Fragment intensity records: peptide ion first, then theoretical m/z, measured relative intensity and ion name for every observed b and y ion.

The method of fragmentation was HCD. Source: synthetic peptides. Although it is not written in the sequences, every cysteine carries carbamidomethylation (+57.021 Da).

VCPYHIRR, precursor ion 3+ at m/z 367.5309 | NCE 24
175.119(42) y_1
260.106(62) b_2
291.185(29) y_4²⁺
331.220(4) y_2
372.717(33) y_5²⁺
421.243(999) y_6²⁺
444.304(9) y_3
501.259(236) y_7²⁺
581.363(11) y_4
744.426(3) y_5

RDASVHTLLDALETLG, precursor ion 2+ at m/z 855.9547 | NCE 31
189.123(72) y_2
290.171(40) y_3
440.735(124) b_8²⁺
497.277(145) b_9²⁺
529.273(91) b_5
554.791(684) b_10²⁺
590.309(999) b_11²⁺
646.852(345) b_12²⁺
666.332(143) b_6
711.373(563) b_13²⁺
761.897(306) b_14²⁺
767.379(55) b_7
818.439(36) b_15²⁺
880.464(107) b_8
993.548(131) b_9
1108.575(124) b_10
1179.612(69) b_11
1292.696(88) b_12
1421.738(58) b_13

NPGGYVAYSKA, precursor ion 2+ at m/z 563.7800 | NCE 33
212.103(486) b_2
218.150(383) y_2
269.124(66) b_3
305.182(482) y_3
319.679(22) y_6²⁺
326.146(68) b_4
468.245(400) y_4
489.209(61) b_5
506.759(999) y_10²⁺
539.282(698) y_5
588.278(47) b_6
638.351(551) y_6
659.315(76) b_7
801.414(103) y_7
822.378(44) b_8
858.436(251) y_8
915.457(481) y_9
1012.510(47) y_10

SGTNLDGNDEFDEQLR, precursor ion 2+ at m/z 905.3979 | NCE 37
145.061(227) b_2
175.119(974) y_1
246.108(210) b_3
288.203(305) y_2
360.151(164) b_4
416.262(315) y_3
473.235(150) b_5
545.304(999) y_4
660.331(338) y_5
807.400(622) y_6
936.442(548) y_7
1051.469(420) y_8
1165.512(165) y_9
1222.533(812) y_10
1337.560(756) y_11
1450.645(127) y_12

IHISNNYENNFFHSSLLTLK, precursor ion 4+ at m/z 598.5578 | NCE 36
147.113(442) y_1
251.150(999) b_2
260.197(256) y_2
361.245(202) y_3
364.234(488) b_3
449.771(122) y_8²⁺
451.266(130) b_4
474.329(93) y_4
523.306(79) y_9²⁺
565.309(184) b_5
653.861(31) y_11²⁺
674.445(93) y_6
679.352(562) b_6
710.883(40) y_12²⁺
761.477(324) y_7
775.404(121) y_13²⁺
842.416(78) b_7
898.536(316) y_8
1045.604(183) y_9

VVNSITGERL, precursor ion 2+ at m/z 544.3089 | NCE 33
132.102(110) y_1
199.144(247) b_2
288.203(37) y_2
313.187(57) b_3
400.219(49) b_4
417.246(14) y_3
474.267(162) y_4
575.315(622) y_5
688.399(215) y_6
775.431(308) y_7
889.474(999) y_8
988.542(104) y_9

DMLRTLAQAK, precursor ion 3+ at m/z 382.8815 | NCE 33
147.113(848) y_1
209.126(22) y_4²⁺
218.150(484) y_2
247.075(101) b_2
346.208(42) y_3
394.243(141) y_7²⁺
417.246(396) y_4
450.785(999) y_8²⁺
516.260(66) b_4
530.330(65) y_5
617.308(78) b_5
631.377(76) y_6

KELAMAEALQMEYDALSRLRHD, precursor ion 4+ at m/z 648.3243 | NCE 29
134.045(31) y_1
258.145(9) b_2
271.104(17) y_2
322.675(19) b_6²⁺
371.229(20) b_3
387.197(72) b_7²⁺
422.715(101) b_8²⁺
442.266(38) b_4
448.757(9) y_7²⁺
479.257(38) b_9²⁺
484.275(99) y_8²⁺
502.577(31) y_12³⁺
541.789(68) y_9²⁺
543.287(26) b_10²⁺
545.263(39) y_13³⁺
573.307(91) b_5
582.958(28) y_14³⁺
623.320(274) y_10²⁺
644.344(133) b_6
687.842(485) y_11²⁺
753.362(999) y_12²⁺
754.860(17) b_13²⁺
773.386(251) b_7
817.391(735) y_13²⁺
844.423(445) b_8
873.933(140) y_14²⁺
909.452(89) y_15²⁺
957.507(91) b_9
973.973(22) y_16²⁺
1085.566(46) b_10

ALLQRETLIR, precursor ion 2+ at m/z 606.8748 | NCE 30
175.119(999) y_1
185.128(296) b_2
458.272(89) y_7²⁺
502.335(249) y_4
631.377(170) y_5
711.415(199) b_6
812.462(168) b_7
925.547(500) b_8
1038.631(724) b_9

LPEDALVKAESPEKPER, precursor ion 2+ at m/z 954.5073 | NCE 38
175.119(300) y_1
401.214(274) y_3
455.214(157) b_4
526.251(642) b_5
529.309(403) y_4
639.335(168) b_6
755.405(286) y_6
842.437(460) y_7
897.965(124) y_16²⁺
971.479(304) y_8
1042.516(888) y_9
1170.611(999) y_10
1269.680(581) y_11
1382.764(224) y_12
1453.801(163) y_13
1568.828(91) y_14